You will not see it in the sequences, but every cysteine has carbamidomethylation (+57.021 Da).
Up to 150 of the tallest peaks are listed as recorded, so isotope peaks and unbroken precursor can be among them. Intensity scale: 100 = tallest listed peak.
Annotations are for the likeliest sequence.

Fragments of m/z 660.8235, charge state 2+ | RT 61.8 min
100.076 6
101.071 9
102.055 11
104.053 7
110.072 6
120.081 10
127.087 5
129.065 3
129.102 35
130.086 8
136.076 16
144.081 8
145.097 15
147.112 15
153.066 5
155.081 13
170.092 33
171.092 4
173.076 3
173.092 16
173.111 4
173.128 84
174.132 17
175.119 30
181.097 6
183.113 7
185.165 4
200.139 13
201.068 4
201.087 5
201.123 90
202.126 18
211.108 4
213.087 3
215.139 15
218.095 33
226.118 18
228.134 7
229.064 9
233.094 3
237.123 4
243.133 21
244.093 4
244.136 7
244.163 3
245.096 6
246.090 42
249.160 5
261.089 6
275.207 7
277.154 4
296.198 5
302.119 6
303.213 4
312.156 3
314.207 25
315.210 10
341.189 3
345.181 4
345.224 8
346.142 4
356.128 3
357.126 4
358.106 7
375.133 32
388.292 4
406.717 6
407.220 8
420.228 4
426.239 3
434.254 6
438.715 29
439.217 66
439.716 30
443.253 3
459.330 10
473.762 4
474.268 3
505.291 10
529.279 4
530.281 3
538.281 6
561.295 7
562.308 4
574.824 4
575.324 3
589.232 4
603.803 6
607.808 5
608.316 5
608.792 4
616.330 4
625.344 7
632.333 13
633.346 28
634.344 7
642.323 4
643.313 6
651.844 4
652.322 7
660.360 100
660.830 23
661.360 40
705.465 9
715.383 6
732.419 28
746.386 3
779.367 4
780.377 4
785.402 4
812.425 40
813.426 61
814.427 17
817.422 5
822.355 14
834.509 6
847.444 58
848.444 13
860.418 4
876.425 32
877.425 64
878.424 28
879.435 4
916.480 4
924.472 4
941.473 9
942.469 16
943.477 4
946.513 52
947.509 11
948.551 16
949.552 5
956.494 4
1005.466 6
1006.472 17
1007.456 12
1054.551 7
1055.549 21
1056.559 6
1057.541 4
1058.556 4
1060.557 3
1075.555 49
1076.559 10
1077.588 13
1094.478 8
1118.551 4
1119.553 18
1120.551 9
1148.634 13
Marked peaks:
mz,ion
175.119,y1
303.213,y2
434.254,y3
505.291,y4
633.346,y5
732.419,y6
847.444,y7
946.513,y8
473.762,y8++
1075.555,y9
538.281,y9++
603.803,y10++
246.090,b2
375.133,b3
589.232,b5
1057.541,y9-H2O
529.279,y9-H2O++
229.064,b2-NH3
357.126,b3-H2O
358.106,b3-NH3
218.095,a2
101.071,imm. Q
102.055,imm. E
104.053,imm. M
634.344,y5 13C
848.444,y7 13C
947.509,y8 13C
1076.559,y9 13C
Ranking:
* NMEVDVQAMKR	high, 99%
PTMs: none
Elemental formula: C53H93N17O18S2
Calculated mass: 1319.6326 Da
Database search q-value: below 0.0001
From protein: Sphingosine-1-phosphate lyase 1 (Sgpl1, Q8R0X7)
Position in protein: 264-274
Protein's organism: Mus musculus
Precursor neutral mass: 1319.632 Da
Order not shown by the fragments: none
Probably mixed in: TVIEPM[+15.9949]ASEGLR/2 at m/z 659.84, with b2 201.123, b3 314.207, y3 345.224, y4 474.268, y5 561.295, y6 632.333, y7 779.367, y8 876.425, y9 1005.466, y10 1118.551

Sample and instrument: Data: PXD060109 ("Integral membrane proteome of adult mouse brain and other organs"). Biological source: Mus musculus. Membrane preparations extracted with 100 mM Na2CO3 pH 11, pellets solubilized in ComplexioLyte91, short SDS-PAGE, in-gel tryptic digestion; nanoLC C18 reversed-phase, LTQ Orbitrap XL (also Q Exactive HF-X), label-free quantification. The sample was digested using trypsin.